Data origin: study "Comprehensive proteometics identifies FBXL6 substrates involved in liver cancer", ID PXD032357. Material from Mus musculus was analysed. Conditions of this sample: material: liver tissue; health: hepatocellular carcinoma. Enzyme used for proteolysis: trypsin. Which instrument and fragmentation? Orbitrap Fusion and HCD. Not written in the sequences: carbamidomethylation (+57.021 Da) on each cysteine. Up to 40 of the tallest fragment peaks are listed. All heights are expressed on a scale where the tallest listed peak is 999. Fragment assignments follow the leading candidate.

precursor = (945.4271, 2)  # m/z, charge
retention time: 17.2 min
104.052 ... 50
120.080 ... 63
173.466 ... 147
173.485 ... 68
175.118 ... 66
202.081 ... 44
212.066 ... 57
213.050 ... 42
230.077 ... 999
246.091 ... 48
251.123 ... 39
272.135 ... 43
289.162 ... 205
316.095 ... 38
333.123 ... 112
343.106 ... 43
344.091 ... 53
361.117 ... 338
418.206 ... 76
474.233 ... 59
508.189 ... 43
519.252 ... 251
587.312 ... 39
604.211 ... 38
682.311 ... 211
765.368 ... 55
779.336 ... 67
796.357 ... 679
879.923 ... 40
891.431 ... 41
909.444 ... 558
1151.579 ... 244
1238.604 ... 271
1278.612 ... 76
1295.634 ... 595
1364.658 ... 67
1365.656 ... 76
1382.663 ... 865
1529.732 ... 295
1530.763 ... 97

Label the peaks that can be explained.
y1 at 175.118 | y2 at 289.162 | y3 at 418.206 | y4 at 519.252 | y5 at 682.311 | y6 at 796.357 | y7 at 909.444 | y8 at 1151.579 | y9 at 1238.604 | y10 at 1295.634 | y11 at 1382.663 | y12 at 1529.732 | y12++ at 765.368 | b2 at 230.077 | b3 at 361.117 | b4 at 508.189 | y2-NH3 at 272.135 | y6-NH3 at 779.336 | y7-H2O at 891.431 | y10-NH3 at 1278.612 | y11-H2O at 1364.658 | b2-H2O at 212.066 | b2-NH3 at 213.050 | b3-H2O at 343.106 | b3-NH3 at 344.091 | a2 at 202.081 | a3 at 333.123 | internal NM at 246.091 | internal SGSK(+114.04) at 474.233 | immonium M at 104.052 | immonium F at 120.080 | y11-H2O 13C at 1365.656

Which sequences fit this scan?
DNMFSGSK(+114.04)INYTENR
Match confidence: 99%
Next best: nothing close

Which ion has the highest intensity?
The annotation at m/z 230.077 is b2, which stands for the first 2 residues (DN), charge 1+.

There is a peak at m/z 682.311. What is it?
m/z 682.311 is y5: the last 5 residues (YTENR), charge 1+.

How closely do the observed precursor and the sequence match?
The mass error is +1.2 ppm, as the calculated m/z is 945.4260.